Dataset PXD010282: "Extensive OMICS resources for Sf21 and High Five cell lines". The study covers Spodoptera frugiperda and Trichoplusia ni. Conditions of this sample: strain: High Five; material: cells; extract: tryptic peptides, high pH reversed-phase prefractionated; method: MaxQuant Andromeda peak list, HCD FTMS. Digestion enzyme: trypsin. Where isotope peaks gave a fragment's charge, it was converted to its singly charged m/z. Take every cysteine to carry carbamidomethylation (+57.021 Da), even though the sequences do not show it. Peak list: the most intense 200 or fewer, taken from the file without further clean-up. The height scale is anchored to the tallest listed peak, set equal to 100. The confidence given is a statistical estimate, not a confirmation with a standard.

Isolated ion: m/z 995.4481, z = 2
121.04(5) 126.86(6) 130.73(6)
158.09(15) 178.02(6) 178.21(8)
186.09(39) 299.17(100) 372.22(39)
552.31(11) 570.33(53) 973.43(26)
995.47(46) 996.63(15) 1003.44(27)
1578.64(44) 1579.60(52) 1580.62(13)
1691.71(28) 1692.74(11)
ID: GQICAARYTSDENWYR, 60%
Neutral mass: 1988.882 Da
Ion assignments: 158.09 a2, 186.09 b2, 299.17 b3, 1691.71 y13